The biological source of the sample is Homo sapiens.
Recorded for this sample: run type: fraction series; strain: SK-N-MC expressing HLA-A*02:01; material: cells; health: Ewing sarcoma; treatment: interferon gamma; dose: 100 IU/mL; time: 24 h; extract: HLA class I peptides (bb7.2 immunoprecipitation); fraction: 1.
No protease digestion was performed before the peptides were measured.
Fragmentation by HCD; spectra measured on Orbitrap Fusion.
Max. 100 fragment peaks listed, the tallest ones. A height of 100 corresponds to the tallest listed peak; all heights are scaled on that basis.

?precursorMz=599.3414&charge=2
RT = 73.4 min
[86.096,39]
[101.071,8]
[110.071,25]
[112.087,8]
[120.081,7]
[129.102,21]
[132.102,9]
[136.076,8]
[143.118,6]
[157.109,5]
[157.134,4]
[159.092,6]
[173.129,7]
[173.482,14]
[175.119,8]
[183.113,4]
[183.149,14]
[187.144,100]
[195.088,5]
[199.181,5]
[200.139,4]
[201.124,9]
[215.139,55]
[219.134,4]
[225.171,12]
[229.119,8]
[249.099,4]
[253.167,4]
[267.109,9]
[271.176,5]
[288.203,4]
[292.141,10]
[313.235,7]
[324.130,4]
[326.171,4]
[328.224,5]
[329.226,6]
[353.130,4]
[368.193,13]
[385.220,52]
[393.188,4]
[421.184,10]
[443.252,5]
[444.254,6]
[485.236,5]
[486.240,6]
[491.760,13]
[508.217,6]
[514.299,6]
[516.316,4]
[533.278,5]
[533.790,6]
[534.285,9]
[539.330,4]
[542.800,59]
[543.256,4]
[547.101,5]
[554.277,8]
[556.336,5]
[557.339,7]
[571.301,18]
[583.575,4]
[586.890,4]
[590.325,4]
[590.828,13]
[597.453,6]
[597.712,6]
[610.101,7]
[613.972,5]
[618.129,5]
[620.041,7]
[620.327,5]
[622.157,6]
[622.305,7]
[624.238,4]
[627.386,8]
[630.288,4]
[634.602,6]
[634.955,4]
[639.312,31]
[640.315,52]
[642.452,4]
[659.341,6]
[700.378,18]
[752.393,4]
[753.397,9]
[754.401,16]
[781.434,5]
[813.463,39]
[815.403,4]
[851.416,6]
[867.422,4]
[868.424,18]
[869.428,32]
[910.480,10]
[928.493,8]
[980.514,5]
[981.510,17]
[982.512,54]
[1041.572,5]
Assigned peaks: 132.102 y1; 288.203 y2; 627.386 y5; 813.463 y6; 928.493 y7; 1041.572 y8; 385.220 b3; 571.301 b4; 781.434 b6; 910.480 b7; 533.790 b8^2+; 271.176 y2-17; 253.167 b2-17; 368.193 b3-17; 554.277 b4-17; 326.171 b5-17^2+; 590.828 precursor-17^2+; 86.096 immonium L/I; 112.087 immonium R-17; 159.092 immonium W
Likeliest peptide: RLDWPIERL
Est. probability: 0.99
Alternative assignments: n/a
Modifications: none | Elemental formula: C55H88N16O14 | Theoretical neutral mass: 1196.6666 Da | Explained intensity: 23% | From protein: SH3KBP1-binding protein 1 (SHKBP1, Q8TBC3) | Organism: Homo sapiens | Neutral mass: 1196.668 Da
Looks chimeric with: TLIDLPGHESL/2 at m/z 597.82, with 215.139 b2; 219.134 y2; 328.224 b3; 443.252 b4; 485.236 y4; 556.336 b5; 639.312 y6; 752.393 y7; 867.422 y8